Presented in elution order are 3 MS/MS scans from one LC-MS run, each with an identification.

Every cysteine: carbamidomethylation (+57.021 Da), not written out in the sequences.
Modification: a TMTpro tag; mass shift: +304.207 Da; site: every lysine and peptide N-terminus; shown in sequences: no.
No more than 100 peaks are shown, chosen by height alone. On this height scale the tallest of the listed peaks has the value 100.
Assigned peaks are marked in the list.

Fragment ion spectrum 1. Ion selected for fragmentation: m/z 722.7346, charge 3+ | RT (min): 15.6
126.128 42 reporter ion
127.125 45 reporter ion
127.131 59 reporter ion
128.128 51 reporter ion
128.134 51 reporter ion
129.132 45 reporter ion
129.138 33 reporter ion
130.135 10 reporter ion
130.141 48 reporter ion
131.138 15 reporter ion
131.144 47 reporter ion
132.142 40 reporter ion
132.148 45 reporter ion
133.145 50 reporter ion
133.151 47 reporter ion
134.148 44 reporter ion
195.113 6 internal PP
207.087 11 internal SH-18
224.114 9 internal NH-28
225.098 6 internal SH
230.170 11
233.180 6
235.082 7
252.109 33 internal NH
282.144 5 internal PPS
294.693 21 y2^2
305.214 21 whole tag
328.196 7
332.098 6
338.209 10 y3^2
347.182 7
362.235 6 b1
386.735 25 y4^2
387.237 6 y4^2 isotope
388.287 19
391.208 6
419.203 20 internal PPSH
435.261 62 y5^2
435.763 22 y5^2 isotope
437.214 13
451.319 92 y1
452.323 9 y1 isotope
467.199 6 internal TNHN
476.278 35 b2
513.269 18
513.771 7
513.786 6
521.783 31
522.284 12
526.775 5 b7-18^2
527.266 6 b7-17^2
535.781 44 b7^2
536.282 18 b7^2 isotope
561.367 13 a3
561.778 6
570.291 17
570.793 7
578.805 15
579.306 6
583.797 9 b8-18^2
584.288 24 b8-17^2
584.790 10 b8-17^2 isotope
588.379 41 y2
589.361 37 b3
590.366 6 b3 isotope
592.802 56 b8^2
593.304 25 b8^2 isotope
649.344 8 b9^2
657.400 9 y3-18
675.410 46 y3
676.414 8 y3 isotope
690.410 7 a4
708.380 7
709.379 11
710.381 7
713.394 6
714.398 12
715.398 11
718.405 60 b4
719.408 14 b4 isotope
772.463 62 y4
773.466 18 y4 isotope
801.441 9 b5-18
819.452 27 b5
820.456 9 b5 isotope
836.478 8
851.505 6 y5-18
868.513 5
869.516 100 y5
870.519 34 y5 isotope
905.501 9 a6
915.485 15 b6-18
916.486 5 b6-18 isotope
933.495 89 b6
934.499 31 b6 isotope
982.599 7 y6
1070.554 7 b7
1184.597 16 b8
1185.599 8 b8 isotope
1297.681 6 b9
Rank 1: GNIETNHNLPPSHK (confident, 99%)
Modified residues: only the fixed ones | Bond coverage: 13 of 13 | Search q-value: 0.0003

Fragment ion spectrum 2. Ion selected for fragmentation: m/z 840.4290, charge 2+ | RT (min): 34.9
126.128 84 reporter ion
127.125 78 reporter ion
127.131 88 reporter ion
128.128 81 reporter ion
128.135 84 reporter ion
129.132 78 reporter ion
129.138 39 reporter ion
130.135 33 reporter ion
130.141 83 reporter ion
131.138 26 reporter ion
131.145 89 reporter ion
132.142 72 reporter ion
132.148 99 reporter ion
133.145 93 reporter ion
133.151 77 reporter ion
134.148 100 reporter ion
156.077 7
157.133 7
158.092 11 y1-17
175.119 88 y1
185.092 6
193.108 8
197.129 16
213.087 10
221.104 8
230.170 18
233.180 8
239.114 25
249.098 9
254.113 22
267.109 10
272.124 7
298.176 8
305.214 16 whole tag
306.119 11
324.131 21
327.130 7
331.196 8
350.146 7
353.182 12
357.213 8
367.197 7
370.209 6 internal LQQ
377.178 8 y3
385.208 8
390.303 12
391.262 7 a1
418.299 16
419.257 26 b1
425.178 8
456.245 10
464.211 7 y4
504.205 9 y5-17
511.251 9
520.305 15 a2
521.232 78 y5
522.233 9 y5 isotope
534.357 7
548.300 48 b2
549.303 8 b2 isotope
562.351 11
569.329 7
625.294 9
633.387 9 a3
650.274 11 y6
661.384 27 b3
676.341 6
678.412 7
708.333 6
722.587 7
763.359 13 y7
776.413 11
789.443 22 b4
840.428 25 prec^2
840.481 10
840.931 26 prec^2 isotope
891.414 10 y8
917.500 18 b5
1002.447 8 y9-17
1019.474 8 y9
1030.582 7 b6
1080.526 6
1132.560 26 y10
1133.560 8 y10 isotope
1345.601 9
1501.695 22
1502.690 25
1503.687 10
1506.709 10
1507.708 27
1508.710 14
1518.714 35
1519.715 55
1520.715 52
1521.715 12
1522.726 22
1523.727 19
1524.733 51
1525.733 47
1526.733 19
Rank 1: NELQQLEGSSDR (confident, 99%)
Modified residues: only the fixed ones | Bond coverage: 10 of 11 | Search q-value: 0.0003

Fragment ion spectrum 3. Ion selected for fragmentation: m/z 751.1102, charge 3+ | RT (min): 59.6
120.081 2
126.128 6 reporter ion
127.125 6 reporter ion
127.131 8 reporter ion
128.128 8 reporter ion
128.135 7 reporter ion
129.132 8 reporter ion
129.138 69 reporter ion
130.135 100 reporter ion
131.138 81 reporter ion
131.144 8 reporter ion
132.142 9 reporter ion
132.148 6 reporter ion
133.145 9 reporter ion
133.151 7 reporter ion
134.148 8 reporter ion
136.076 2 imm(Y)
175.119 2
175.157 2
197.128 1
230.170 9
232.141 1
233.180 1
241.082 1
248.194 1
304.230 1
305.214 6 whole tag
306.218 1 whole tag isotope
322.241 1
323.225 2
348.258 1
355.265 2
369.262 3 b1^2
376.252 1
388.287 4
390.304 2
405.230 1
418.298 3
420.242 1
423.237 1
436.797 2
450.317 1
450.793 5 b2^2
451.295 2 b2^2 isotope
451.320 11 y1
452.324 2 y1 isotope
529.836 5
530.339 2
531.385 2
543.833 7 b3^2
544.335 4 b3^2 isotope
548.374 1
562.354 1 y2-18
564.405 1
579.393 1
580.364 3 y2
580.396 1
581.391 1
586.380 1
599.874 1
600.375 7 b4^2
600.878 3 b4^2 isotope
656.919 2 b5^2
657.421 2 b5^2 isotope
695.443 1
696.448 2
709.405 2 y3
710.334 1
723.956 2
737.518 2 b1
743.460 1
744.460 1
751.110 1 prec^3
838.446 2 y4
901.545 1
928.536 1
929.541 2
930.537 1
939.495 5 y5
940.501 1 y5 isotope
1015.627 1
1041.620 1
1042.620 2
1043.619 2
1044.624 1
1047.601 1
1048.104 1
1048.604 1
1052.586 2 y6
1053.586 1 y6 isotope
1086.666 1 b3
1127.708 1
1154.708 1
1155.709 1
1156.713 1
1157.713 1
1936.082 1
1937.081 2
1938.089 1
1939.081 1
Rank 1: KYWLITEEEK (confident, 99%)
Modified residues: only the fixed ones | Bond coverage: 9 of 9 | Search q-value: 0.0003

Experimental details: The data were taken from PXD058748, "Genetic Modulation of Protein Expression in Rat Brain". The sample derives from Rattus norvegicus. Experimental condition: material: whole brain. Proteins were digested with trypsin. MS/MS on Orbitrap Fusion, fragmentation by HCD.